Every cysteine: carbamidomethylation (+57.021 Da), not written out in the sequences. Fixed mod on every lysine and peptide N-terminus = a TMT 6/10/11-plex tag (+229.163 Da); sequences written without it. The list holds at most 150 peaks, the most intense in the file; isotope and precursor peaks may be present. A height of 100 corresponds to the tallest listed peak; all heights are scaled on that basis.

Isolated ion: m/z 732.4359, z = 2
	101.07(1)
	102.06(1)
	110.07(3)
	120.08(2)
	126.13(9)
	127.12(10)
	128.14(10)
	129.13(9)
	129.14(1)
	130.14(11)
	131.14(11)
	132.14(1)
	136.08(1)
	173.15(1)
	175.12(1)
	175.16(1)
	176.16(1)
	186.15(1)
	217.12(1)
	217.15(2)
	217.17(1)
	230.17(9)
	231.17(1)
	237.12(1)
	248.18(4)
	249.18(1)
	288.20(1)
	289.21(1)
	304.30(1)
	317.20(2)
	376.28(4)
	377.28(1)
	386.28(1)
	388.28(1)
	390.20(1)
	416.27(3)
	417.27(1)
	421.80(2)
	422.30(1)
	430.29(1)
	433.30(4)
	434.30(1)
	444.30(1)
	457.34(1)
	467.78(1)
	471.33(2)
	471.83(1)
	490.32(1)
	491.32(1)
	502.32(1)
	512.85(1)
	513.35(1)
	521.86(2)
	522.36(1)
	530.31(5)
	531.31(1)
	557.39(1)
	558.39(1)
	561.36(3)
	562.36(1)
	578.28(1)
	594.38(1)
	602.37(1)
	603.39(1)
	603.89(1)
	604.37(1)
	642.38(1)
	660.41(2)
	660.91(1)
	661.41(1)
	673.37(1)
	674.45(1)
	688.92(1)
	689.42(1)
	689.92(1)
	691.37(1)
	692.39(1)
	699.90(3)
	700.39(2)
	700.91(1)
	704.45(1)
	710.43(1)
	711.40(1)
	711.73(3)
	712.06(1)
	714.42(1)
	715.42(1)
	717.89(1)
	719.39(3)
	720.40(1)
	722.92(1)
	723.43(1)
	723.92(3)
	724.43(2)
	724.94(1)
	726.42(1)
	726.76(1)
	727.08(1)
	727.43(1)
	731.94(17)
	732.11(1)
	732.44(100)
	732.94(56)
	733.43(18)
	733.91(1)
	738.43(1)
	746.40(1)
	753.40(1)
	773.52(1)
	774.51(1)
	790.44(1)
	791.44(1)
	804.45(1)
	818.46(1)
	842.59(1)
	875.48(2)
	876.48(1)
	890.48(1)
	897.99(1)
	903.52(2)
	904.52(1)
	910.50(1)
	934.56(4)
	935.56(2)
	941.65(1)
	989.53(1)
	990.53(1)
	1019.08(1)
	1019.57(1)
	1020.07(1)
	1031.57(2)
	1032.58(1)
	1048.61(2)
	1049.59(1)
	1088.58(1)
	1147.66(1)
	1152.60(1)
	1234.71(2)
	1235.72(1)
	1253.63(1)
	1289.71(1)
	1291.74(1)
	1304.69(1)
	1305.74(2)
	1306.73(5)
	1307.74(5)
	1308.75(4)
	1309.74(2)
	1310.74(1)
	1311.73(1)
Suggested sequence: SVNPYLQGK
Estimated probability: 0.99
Intensity explained: 70% | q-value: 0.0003 | Protein match: Neuroendocrine protein 7B2 (Scg5, P27682) | Position in protein: 180-188 | Protein's organism: Rattus norvegicus | Observed mass: 1462.857 Da | Stretches of unproven order: P4-Y5
Annotation: 732.44 precursor^2+, 732.94 precursor^2+ 13C, 733.43 precursor^2+ 13C2, 130.14 tag reporter, 131.14 tag reporter, 127.12 tag reporter, 128.14 tag reporter, 126.13 tag reporter, 129.13 tag reporter, 230.17 cleaved tag, 530.31 b(3), 934.56 y(6), 433.30 y(2), 376.28 y(1), 561.36 y(3), 723.92 precursor-NH3^2+, 416.27 b(2), 724.43 precursor-NH3^2+ 13C, 903.52 b(6), 317.20 b(1), 1048.61 y(7), 1031.57 b(7), 935.56 y(6) 13C, 723.43 precursor-H2O^2+, 674.45 y(4), 136.08 immonium Y, 790.44 b(5), 388.28 a(2), 1032.58 b(7) 13C, 1147.66 y(8), 904.52 b(6) 13C, 531.31 b(3) 13C, 562.36 y(3) 13C, 231.17 cleaved tag 13C, 1088.58 b(8), 791.44 b(5) 13C, 101.07 immonium Q, 434.30 y(2) 13C, 502.32 a(3), 467.78 y(6)^2+, 129.14 tag reporter, 724.94 precursor-NH3^2+ 13C2, 417.27 b(2) 13C, 132.14 tag reporter 13C, 289.21 a(1)

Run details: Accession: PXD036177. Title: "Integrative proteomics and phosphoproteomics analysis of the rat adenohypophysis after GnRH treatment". Sample from Rattus norvegicus. The sample: material: adenohypophysis; multiplexed conditions: negative control and GnRH (gonadorelin) treated. Proteolytic enzyme: trypsin. Precursors were fragmented using HCD; instrument: Q Exactive HF.